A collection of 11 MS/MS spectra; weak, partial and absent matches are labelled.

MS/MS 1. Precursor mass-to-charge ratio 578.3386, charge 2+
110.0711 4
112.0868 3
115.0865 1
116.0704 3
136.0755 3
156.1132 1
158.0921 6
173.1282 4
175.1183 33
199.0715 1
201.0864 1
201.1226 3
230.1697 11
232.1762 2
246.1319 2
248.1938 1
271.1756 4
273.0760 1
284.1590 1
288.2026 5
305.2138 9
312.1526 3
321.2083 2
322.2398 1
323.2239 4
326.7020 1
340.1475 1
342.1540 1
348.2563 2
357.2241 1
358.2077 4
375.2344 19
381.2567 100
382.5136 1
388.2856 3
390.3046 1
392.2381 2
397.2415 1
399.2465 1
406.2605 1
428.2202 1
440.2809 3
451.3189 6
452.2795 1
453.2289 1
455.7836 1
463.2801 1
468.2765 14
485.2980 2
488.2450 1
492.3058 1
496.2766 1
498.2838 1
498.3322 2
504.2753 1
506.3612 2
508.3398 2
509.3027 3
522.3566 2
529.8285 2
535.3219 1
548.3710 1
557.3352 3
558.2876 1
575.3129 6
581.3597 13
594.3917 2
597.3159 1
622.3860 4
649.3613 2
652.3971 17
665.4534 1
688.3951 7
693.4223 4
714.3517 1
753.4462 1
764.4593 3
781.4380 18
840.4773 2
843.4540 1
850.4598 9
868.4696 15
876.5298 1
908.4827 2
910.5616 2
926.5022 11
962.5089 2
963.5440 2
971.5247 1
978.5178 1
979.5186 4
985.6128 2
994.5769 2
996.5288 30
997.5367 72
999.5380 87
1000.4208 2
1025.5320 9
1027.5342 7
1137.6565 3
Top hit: unknown
Neutral mass: 1154.663 Da

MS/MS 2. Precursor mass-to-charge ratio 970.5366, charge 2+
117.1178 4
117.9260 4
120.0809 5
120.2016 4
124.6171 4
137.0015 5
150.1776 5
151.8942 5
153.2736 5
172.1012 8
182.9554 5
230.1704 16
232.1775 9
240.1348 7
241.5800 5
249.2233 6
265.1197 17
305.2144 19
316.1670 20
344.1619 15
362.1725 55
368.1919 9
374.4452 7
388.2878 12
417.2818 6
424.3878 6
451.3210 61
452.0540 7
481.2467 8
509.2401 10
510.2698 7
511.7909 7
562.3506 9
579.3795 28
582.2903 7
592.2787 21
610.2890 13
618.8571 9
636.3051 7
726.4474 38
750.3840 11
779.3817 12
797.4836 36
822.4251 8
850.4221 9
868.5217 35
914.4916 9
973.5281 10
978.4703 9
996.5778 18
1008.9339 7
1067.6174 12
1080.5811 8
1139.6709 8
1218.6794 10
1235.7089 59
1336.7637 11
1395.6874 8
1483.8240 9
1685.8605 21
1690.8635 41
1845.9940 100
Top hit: no peptide assigned
Neutral mass: 1939.059 Da

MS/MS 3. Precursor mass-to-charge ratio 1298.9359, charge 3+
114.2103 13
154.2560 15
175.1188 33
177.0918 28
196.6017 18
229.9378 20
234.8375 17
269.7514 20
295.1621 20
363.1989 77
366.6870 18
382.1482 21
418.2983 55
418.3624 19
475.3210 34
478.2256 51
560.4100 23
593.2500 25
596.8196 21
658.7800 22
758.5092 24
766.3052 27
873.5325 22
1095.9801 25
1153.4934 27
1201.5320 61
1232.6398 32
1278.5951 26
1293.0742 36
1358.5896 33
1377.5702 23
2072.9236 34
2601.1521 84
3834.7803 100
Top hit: no confident match
Neutral mass: 3893.786 Da

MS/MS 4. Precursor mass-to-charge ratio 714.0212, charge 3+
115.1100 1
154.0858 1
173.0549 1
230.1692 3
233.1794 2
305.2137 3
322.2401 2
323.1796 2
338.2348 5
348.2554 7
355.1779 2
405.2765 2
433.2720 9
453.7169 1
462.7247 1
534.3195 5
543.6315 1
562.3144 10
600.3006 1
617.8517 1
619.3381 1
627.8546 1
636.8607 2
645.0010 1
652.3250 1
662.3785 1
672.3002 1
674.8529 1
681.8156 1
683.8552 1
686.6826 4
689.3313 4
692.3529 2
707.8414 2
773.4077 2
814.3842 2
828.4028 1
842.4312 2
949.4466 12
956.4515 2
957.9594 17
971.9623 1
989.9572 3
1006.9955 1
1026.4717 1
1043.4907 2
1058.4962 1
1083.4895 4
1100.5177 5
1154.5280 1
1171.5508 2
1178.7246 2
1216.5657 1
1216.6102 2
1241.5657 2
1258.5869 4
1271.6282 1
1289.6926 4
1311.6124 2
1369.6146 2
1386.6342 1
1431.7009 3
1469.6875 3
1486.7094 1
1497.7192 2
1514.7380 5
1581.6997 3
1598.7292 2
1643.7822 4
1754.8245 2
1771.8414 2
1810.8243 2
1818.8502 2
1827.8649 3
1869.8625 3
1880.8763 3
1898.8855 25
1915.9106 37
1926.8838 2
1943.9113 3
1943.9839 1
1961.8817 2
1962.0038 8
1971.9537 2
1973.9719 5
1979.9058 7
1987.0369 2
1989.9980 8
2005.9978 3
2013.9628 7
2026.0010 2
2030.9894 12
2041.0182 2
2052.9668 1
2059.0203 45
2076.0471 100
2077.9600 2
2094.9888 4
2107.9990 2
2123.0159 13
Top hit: unidentified
Neutral mass: 2139.042 Da

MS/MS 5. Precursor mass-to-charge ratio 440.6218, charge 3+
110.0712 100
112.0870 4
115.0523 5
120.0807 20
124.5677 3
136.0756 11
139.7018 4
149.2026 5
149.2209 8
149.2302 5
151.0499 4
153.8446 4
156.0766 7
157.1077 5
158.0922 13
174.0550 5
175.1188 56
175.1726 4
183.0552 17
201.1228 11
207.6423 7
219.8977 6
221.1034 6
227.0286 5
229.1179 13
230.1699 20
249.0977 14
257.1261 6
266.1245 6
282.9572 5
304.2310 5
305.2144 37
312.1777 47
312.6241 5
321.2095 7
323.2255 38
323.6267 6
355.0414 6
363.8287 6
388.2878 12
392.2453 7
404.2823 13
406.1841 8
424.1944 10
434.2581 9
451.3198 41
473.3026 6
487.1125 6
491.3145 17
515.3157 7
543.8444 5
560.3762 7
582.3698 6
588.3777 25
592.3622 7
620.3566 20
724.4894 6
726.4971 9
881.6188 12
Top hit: not identified
Neutral mass: 1318.844 Da

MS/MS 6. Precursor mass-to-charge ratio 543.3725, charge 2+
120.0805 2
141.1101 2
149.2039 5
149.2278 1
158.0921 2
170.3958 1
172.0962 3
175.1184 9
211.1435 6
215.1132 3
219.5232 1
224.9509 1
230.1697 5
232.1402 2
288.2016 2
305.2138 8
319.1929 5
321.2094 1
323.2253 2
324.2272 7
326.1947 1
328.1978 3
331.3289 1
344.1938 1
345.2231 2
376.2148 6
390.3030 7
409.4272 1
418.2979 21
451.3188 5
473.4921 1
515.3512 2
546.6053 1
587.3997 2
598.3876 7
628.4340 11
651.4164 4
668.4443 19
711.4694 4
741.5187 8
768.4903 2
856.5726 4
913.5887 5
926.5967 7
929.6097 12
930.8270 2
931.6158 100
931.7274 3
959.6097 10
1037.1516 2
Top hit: unassigned
Neutral mass: 1084.730 Da

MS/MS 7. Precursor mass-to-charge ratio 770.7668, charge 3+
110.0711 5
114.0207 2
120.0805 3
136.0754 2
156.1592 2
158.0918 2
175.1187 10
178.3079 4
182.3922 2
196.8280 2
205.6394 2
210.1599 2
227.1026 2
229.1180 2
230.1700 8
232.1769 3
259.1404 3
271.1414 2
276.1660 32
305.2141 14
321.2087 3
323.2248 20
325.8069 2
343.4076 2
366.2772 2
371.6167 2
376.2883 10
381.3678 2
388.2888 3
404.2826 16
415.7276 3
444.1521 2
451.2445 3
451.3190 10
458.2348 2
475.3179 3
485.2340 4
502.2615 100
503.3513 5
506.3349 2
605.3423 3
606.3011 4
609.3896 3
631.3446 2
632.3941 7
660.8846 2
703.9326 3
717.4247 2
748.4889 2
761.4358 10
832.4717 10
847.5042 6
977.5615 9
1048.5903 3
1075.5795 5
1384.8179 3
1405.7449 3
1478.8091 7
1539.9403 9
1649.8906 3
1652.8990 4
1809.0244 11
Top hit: unidentified
Neutral mass: 2309.279 Da

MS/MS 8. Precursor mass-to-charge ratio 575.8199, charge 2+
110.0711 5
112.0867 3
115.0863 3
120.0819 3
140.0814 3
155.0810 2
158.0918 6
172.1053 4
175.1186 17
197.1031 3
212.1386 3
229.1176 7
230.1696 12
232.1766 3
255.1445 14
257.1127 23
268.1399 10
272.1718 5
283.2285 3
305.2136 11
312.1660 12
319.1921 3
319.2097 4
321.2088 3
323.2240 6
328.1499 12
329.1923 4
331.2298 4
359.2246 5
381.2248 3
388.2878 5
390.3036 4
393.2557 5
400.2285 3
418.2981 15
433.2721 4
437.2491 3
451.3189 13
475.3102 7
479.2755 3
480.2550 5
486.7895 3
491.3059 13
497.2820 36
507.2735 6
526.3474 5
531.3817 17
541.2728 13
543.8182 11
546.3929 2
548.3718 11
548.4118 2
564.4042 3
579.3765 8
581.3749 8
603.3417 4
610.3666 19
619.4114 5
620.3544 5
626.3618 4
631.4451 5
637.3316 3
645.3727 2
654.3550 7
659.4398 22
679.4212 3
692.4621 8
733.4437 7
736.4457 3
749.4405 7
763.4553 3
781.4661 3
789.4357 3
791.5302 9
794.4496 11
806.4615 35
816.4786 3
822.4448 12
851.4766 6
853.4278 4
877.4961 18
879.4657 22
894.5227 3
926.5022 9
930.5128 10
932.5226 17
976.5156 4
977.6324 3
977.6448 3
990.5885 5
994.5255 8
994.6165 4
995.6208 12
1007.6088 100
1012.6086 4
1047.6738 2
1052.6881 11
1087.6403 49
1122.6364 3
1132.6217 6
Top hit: [Acetyl]-AGLGRLDPGPR
Match confidence: 30%
Competing matches: [Acetyl]-AGLGRLPDGPR, 10%
These differ by one swap of neighbours.
Neutral mass: 1149.625 Da
Explained peaks for the first candidate: 175.1186 (y1) | 272.1718 (y2) | 329.1923 (y3) | 541.2728 (y5) | 654.3550 (y6) | 497.2820 (b5) | 610.3666 (b6) | 822.4448 (b8) | 879.4657 (b9) | 976.5156 (b10) | 158.0918 (y1-NH3) | 255.1445 (y2-NH3) | 312.1660 (y3-NH3) | 637.3316 (y6-NH3) | 479.2755 (b5-H2O) | 480.2550 (b5-NH3) | 794.4496 (a8) | 851.4766 (a9) | 112.0867 (R-NH3 immonium)

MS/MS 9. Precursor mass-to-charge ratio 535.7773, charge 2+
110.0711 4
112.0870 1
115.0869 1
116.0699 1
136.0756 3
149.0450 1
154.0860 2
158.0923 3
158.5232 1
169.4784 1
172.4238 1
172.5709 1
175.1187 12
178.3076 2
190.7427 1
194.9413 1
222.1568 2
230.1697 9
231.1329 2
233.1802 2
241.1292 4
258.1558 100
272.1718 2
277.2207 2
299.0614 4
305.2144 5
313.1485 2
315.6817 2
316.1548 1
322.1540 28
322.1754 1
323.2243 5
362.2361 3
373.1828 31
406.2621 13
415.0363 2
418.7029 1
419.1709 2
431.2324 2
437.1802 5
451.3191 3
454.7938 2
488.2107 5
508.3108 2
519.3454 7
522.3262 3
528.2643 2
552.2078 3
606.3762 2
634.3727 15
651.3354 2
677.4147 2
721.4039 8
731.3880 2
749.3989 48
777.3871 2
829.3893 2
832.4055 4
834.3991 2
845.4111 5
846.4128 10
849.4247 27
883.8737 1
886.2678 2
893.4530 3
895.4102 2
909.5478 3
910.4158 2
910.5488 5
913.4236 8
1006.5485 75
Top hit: not identified
Neutral mass: 1069.540 Da

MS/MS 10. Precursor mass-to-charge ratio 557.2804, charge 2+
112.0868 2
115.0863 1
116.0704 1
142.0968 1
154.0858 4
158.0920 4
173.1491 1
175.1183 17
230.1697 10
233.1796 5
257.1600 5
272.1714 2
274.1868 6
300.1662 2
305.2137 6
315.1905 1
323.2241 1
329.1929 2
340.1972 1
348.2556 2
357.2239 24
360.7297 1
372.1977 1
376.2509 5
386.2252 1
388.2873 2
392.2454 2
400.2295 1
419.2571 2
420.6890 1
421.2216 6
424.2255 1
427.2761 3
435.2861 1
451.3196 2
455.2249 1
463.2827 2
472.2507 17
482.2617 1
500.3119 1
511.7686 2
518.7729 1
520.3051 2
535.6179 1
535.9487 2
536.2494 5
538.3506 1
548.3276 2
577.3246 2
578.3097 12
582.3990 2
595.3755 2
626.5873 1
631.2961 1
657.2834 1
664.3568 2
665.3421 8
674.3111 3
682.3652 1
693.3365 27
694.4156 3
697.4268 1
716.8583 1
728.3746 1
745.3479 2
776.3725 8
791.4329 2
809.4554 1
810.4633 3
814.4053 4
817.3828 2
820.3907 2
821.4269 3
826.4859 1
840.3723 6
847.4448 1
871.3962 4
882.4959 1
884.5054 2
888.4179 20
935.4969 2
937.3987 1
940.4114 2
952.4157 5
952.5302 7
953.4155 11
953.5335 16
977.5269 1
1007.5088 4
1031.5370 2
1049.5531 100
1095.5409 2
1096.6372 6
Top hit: [TMTpro]-ASDDM[Oxidation]VR
Match confidence: 90%
Error: +0.5 ppm | Neutral mass: 1112.546 Da
Explained peaks: 175.1183 (y1) | 274.1868 (y2) | 421.2216 (y3) | 536.2494 (y4) | 376.2509 (b1) | 463.2827 (b2) | 578.3097 (b3) | 693.3365 (b4) | 840.3723 (b5) | 158.0920 (y1-NH3) | 257.1600 (y2-NH3) | 357.2239 (y3-CH4SO) | 472.2507 (y4-CH4SO) | 674.3111 (y6-CH4SO) | 776.3725 (b5-CH4SO) | 348.2556 (a1) | 435.2861 (a2) | 665.3421 (a4) | 112.0868 (R-NH3 immonium) | 305.2137 (whole tag)

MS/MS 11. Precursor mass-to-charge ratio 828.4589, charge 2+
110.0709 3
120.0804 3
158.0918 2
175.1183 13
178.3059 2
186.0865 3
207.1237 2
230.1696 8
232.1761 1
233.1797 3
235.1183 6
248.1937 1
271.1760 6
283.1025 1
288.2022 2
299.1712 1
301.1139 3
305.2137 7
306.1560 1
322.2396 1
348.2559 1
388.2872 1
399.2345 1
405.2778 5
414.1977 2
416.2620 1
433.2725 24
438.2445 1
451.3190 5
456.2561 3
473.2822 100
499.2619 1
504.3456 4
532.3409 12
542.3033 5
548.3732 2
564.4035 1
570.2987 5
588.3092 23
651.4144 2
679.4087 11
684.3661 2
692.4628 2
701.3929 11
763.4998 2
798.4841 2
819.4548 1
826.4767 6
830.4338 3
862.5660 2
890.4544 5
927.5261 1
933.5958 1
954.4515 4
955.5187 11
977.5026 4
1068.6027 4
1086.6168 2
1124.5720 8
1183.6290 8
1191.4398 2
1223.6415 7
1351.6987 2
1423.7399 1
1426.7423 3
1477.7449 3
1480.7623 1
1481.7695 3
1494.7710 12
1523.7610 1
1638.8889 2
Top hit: no confident match
Neutral mass: 1654.903 Da

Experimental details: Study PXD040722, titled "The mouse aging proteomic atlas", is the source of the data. The biological material was derived from Mus musculus. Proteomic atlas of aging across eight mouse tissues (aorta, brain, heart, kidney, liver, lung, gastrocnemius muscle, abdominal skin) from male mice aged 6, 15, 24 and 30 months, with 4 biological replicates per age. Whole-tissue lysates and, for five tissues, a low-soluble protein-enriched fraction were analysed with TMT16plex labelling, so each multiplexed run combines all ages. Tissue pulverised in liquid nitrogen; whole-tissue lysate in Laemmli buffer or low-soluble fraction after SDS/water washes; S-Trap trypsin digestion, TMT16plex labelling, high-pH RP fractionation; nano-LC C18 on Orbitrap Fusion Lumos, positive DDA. Cleavage enzyme: trypsin. The data come from Orbitrap Fusion Lumos.